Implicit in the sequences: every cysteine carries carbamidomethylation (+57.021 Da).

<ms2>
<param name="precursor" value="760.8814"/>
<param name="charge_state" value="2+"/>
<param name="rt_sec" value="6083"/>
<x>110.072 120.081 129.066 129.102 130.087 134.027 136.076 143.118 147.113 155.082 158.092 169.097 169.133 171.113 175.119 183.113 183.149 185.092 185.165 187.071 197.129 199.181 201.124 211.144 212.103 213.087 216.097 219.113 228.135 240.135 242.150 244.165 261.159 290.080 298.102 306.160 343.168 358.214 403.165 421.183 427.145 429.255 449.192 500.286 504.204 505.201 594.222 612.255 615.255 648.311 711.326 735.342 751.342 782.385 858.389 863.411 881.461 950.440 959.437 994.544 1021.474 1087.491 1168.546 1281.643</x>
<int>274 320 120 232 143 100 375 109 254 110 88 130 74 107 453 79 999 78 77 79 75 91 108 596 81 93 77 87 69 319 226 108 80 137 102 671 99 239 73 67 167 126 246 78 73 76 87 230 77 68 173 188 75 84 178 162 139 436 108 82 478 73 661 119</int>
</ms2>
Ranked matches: {"AAPIFASQSNLDMR": 0.99}
Modified residues: none; Monoisotopic mass: 1519.7453 Da; Intensity explained: 37%; Backbone bonds with an ion: 10 of 13; Protein's organism: Caenorhabditis elegans
Interpreted peaks: y(1) at 175.119; y(2) at 306.160; y(3) at 421.183; y(5) at 648.311; y(6) at 735.342; y(7) at 863.411; y(8) at 950.440; y(9) at 1021.474; y(10) at 1168.546; y(11) at 1281.643; b(3) at 240.135; b(5) at 500.286; y(1)-NH3 at 158.092; internal PIF at 358.214; imm(F) at 120.081

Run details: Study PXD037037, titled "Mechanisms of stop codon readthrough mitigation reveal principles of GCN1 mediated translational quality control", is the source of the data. Species in the dataset: Caenorhabditis elegans and Homo sapiens. Digestion was done with trypsin. Fragmentation by HCD; spectra measured on Q Exactive HF.